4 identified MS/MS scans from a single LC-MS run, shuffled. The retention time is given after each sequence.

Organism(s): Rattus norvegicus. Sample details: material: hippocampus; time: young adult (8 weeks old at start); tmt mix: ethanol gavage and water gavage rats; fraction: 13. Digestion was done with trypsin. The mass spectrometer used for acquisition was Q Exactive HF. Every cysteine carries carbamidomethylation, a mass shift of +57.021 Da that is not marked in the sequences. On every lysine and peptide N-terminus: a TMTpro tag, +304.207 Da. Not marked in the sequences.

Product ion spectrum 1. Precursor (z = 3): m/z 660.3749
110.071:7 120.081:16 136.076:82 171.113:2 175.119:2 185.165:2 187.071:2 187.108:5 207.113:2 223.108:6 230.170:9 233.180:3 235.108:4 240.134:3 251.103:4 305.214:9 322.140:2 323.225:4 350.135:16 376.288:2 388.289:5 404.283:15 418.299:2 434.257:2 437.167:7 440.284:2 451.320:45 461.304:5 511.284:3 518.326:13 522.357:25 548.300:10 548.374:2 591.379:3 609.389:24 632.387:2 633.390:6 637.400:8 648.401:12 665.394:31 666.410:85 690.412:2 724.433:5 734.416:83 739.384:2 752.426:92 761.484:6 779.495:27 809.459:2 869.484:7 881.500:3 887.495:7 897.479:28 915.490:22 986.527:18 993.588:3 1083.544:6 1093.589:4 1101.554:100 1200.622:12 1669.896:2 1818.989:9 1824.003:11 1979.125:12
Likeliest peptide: VGGFSYADVLGSAK
Probability: 99%
Runners-up: -
Fragment ions: 120.081 Imm-F, 136.076 Imm-Y, 171.113 internal LG, 187.071 internal AD, 207.113 internal FS-CO, 223.108 internal SY-CO, 235.108 internal FS, 251.103 internal SY, 305.214 intact tag, 322.140 internal SYA, 350.135 internal YAD, 376.288 a1, 404.283 b1, 437.167 internal SYAD, 451.320 y1, 461.304 b2, 518.326 b3, 522.357 y2, 591.379 y3-H2O, 609.389 y3, 637.400 a4, 648.401 y4-H2O, 665.394 b4, 666.410 y4, 724.433 a5, 734.416 b5-H2O, 752.426 b5, 761.484 y5-H2O, 779.495 y5, 887.495 a6, 897.479 b6-H2O, 915.490 b6, 986.527 b7, 993.588 y7, 1083.544 b8-H2O, 1101.554 b8, 1200.622 b9
Elution time: 83.1 minutes

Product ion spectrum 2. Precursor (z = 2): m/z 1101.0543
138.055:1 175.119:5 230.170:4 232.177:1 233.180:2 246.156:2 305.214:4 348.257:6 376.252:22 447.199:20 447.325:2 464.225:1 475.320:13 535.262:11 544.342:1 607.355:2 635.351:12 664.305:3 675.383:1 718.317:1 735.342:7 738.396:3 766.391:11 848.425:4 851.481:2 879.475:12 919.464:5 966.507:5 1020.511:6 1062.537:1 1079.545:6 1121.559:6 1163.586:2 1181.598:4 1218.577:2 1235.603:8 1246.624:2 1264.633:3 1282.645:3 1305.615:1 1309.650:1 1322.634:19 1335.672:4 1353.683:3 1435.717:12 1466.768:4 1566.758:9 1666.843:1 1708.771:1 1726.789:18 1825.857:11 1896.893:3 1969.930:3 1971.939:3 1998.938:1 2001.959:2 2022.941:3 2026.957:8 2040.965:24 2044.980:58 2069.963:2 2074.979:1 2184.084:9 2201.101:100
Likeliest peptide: AVCMLSNTTAIAEAW(+31.99)AR
Probability: 90%
Runners-up: -
Fragment ions: 175.119 y1, 246.156 y2, 305.214 intact tag, 348.257 a1, 376.252 b1, 447.199 y3-NH3, 447.325 a2, 464.225 y3, 475.320 b2, 535.262 y4, 607.355 a3, 635.351 b3, 664.305 y5, 718.317 y6-NH3, 735.342 y6, 738.396 a4, 766.391 b4, 848.425 y7, 851.481 a5, 879.475 b5, 919.464 y8, 966.507 b6, 1020.511 y9, 1062.537 b7-H2O, 1121.559 y10, 1163.586 b8-H2O, 1181.598 b8, 1218.577 y11-NH3, 1235.603 y11, 1264.633 b9-H2O, 1282.645 b9, 1305.615 y12-NH3, 1322.634 y12, 1335.672 b10-H2O, 1353.683 b10, 1435.717 y13, 1466.768 b11, 1566.758 y14, 1666.843 b13, 1708.771 y15-H2O, 1726.789 y15, 1825.857 y16, 2201.101 precursor
Elution time: 87.7 minutes

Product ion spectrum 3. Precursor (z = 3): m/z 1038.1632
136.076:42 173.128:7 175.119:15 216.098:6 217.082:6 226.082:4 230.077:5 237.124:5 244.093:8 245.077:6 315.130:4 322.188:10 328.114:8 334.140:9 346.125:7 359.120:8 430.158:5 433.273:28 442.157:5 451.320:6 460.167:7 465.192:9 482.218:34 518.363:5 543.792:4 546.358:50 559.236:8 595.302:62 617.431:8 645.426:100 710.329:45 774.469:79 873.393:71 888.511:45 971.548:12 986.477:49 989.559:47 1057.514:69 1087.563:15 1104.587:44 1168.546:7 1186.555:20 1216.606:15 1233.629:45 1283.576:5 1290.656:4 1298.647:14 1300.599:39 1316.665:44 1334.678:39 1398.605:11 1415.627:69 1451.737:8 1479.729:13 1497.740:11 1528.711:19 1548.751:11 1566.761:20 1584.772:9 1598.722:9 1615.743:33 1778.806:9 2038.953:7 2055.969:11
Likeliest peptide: QLVENTDETYSIDNEALYDICFR
Probability: 99%
Runners-up: -
Fragment ions: 136.076 Imm-Y, 175.119 y1, 216.098 internal NT, 217.082 internal TD, 226.082 internal EN-H2O, 230.077 internal DN, 244.093 internal EN, 245.077 internal DE, 315.130 internal NEA, 322.188 y2, 328.114 internal TDE-H2O, 346.125 internal TDE, 359.120 internal DNE, 430.158 internal DNEA, 433.273 b1, 460.167 internal ENTD, 465.192 y3-NH3, 482.218 y3, 518.363 a2, 546.358 b2, 595.302 y4, 617.431 a3, 645.426 b3, 710.329 y5, 774.469 b4, 873.393 y6, 888.511 b5, 971.548 b6-H2O, 986.477 y7, 989.559 b6, 1057.514 y8, 1087.563 b7-NH3, 1104.587 b7, 1168.546 y9-H2O, 1186.555 y9, 1216.606 b8-NH3, 1233.629 b8, 1283.576 y10-NH3, 1300.599 y10, 1316.665 b9-H2O, 1334.678 b9, 1398.605 y11-NH3, 1415.627 y11, 1479.729 b10-H2O, 1497.740 b10, 1528.711 y12, 1566.761 b11-H2O, 1584.772 b11, 1598.722 y13-NH3, 1615.743 y13, 1778.806 y14, 2038.953 b15-NH3, 2055.969 b15
Elution time: 91.5 minutes

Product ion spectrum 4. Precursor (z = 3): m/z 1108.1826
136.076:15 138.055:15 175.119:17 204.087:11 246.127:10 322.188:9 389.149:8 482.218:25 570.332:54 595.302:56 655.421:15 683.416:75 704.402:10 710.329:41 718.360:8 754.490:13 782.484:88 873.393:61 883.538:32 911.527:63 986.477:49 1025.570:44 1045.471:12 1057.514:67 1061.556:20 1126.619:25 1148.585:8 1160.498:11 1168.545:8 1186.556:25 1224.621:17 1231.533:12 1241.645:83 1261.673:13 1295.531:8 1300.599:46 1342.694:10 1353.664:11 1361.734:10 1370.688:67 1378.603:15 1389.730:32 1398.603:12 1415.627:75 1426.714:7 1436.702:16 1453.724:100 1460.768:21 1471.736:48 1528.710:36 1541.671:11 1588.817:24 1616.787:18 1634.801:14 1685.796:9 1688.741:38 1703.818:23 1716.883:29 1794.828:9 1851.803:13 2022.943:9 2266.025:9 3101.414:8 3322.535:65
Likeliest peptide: HQLVENTDETYCIDNEALYDICFR
Probability: 99%
Runners-up: -
Fragment ions: 136.076 Imm-Y, 175.119 y1, 322.188 y2, 389.149 internal CID, 482.218 y3, 570.332 b2, 595.302 y4, 655.421 a3, 683.416 b3, 710.329 y5, 754.490 a4, 782.484 b4, 873.393 y6, 883.538 a5, 911.527 b5, 986.477 y7, 1025.570 b6, 1057.514 y8, 1126.619 b7, 1168.545 y9-H2O, 1186.556 y9, 1224.621 b8-NH3, 1241.645 b8, 1300.599 y10, 1342.694 a9, 1353.664 b9-NH3, 1370.688 b9, 1398.603 y11-NH3, 1415.627 y11, 1453.724 b10-H2O, 1471.736 b10, 1528.710 y12, 1616.787 b11-H2O, 1634.801 b11, 1688.741 y13, 1794.828 b12, 1851.803 y14, 2022.943 b14, 2266.025 b16, 3322.535 precursor
Elution time: 79.9 minutes